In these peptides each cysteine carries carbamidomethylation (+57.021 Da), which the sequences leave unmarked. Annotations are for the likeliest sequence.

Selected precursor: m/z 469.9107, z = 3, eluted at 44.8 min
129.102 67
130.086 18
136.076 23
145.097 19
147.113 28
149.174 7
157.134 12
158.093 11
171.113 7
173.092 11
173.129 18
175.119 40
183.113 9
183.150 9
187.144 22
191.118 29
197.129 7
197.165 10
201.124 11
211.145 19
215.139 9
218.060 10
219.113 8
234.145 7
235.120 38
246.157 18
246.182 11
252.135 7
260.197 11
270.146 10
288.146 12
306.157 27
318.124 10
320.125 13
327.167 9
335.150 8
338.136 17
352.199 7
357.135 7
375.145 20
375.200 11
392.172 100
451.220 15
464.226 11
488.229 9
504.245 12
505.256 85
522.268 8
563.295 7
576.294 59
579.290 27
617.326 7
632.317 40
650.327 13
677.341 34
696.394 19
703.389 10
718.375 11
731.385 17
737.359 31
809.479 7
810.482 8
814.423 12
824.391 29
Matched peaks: 175.119 y1+, 335.150 y2+, 392.172 y3+, 505.256 y4+, 576.294 y5+, 677.341 y6+, 306.157 b3+, 632.317 b7+, 731.385 b8+, 158.093 y1-NH3+, 318.124 y2-NH3+, 375.145 y3-NH3+, 488.229 y4-NH3+, 814.423 b9-H2O+, 703.389 a8+, 145.097 int. TA-CO, 171.113 int. IG, 173.092 int. TA, 218.060 int. GC, 235.120 int. PH, 252.135 int. PTA-H2O, 270.146 int. PTA, 327.167 int. PTAG
Hits: {"APHPTAGVTAIGCR": "99%"}
Modified residues: only the fixed ones
Calculated monoisotopic mass: 1406.7089 Da
Explained intensity: 49%
Bonds covered: 8 of 13
Protein: glutamate formimidoyltransferase (ftcD, D5RBK0)
Species: Fusobacterium nucleatum
Residues whose order the peaks leave open: A1-H3, P4-G7
Apparently also in the isolation window: LSSAGFEAR [z=2] - 201.124 b2+, 246.157 y2+, 375.200 y3+, 522.268 y4+, 579.290 y5+, 650.327 y6+, 737.359 y7+, 824.391 y8+

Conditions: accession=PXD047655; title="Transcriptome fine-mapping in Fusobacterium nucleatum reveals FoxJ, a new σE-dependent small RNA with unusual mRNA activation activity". Species: Fusobacterium nucleatum subsp. nucleatum ATCC 23726. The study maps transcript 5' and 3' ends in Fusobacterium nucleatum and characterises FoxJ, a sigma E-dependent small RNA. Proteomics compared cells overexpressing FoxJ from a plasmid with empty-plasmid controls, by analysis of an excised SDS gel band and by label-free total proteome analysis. Sample conditions: strain: ATCC 23726; material: cells; genome: NZ_CP028109.1. Peptides were produced with trypsin as the protease. MS instrument: Orbitrap Fusion | fragmentation: HCD.